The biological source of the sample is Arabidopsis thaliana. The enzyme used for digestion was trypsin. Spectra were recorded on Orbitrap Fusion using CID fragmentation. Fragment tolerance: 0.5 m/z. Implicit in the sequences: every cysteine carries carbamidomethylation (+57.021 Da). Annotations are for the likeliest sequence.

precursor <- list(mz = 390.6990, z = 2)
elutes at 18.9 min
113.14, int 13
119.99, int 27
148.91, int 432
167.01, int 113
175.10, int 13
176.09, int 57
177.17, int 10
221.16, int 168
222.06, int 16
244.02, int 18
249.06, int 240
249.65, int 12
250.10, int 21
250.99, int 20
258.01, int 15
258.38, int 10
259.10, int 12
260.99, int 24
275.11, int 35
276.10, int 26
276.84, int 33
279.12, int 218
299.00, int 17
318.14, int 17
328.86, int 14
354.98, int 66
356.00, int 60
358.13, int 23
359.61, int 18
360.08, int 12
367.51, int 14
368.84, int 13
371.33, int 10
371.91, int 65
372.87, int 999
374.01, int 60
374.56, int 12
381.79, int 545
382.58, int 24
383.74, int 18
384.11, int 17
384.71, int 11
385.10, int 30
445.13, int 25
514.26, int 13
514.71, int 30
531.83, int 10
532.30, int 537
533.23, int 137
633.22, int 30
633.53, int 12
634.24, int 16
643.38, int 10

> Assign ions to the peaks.
221.16 (a2), 249.06 (b2), 358.13 (y3), 381.79 (precursor-H2O^2), 445.13 (y4), 532.30 (y5), 533.23 (y5 isotope), 633.22 (y6)

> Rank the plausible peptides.
FTSSNPK (very high)

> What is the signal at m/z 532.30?
That peak, m/z 532.30, is y5: the last 5 residues (SSNPK), charge 1+.

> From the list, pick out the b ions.
b2.

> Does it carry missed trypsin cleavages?
None.